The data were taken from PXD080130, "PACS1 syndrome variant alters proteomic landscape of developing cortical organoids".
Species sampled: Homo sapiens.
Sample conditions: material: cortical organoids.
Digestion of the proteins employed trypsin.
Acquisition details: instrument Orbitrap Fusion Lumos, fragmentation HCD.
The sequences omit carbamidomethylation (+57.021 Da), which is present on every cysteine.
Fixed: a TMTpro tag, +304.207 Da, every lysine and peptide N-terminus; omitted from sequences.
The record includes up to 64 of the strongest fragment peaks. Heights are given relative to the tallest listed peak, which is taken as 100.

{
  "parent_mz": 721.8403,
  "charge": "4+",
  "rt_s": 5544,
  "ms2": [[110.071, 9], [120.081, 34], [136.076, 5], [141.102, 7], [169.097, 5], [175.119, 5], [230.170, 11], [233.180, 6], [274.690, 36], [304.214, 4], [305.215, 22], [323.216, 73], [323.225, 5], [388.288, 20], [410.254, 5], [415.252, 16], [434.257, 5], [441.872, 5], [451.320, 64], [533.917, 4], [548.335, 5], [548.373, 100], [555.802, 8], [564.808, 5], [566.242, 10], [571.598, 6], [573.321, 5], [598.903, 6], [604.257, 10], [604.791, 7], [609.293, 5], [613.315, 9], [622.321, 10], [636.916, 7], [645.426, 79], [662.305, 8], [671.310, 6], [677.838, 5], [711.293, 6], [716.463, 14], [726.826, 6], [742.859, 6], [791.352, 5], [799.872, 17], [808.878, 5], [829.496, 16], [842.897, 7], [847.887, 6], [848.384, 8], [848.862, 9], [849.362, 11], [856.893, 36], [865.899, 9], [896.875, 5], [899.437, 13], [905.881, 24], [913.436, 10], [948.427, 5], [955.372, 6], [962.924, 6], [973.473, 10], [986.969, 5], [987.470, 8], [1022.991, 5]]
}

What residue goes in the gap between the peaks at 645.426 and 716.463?
Measured gap 71.037 versus residue mass 71.037: a match to alanine (A).

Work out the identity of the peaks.
451.320 (y(1)) | 548.373 (y(2)) | 274.690 (y(2)(2+)) | 645.426 (y(3)) | 323.216 (y(3)(2+)) | 716.463 (y(4)) | 434.257 (b(1)) | 711.293 (b(8)(2+)) | 598.903 (b(11)(3+)) | 636.916 (b(12)(3+)) | 829.496 (b(4)-H3PO4) | 415.252 (b(4)-H3PO4(2+)) | 604.791 (b(7)-H3PO4(2+)) | 662.305 (b(8)-H3PO4(2+)) | 726.826 (b(9)-H3PO4(2+)) | 791.352 (b(10)-H3PO4(2+)) | 848.862 (b(11)-H3PO4(2+)) | 905.881 (b(12)-H3PO4(2+)) | 141.102 (AP-CO internal) | 169.097 (AP internal) | 120.081 (F immonium) | 305.215 (cleaved tag) | 849.362 (b(11)-H3PO4(2+)+i)

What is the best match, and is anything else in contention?
#1 ERRT[+79.9663]PS[+79.9663]DDEEDNLFAPPK (almost certain)

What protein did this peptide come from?
WASH complex subunit 2A (WASHC2A, Q641Q2), residues 328 to 345 (shared; other genes: 1).

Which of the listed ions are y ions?
y1, y2, y3 and y4.

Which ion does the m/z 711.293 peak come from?
The peak at m/z 711.293 is assigned to b(8)(2+), which represents the first 8 residues (ERRTPSDD), charge 2+.

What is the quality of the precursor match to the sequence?
The m/z should be 721.8407 in theory, so the error is -0.6 ppm.